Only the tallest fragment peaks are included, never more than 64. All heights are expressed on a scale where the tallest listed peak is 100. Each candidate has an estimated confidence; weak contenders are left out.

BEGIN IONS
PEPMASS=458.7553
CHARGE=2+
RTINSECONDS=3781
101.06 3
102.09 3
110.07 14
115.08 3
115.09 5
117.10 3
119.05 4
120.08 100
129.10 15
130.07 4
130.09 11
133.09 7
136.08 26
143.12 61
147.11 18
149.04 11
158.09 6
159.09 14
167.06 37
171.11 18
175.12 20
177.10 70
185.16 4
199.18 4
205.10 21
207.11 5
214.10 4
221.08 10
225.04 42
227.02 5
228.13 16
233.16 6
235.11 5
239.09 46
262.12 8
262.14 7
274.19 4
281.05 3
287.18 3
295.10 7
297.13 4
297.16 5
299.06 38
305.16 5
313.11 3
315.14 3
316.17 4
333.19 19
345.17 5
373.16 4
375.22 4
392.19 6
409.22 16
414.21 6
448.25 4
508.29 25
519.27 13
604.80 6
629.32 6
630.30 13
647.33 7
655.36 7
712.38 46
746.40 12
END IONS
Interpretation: GLVQWWK
Probability: 99%
Modified residues: none
Chemical formula: C46H65N11O9
Share of listed intensity explained: 24%
Source protein: Putative rRNA methyltransferase (dSpb1, Q9VXK5)
Position in protein: 310-316
Precursor neutral mass: 915.496 Da
Order not fixed by the main ion series: G1-L2
Fragment matches:
129.10 → y1-H2O
130.09 → y1-NH3
143.12 → a2
147.11 → y1
159.09 → W immonium
171.11 → b2
316.17 → y2-NH3
333.19 → y2
414.21 → internal VQW
519.27 → y3
629.32 → y4-H2O
630.30 → y4-NH3
647.33 → y4
746.40 → y5

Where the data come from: Taxon: Drosophila melanogaster. Protein cleavage by trypsin. Acquisition details: instrument Q Exactive, fragmentation HCD.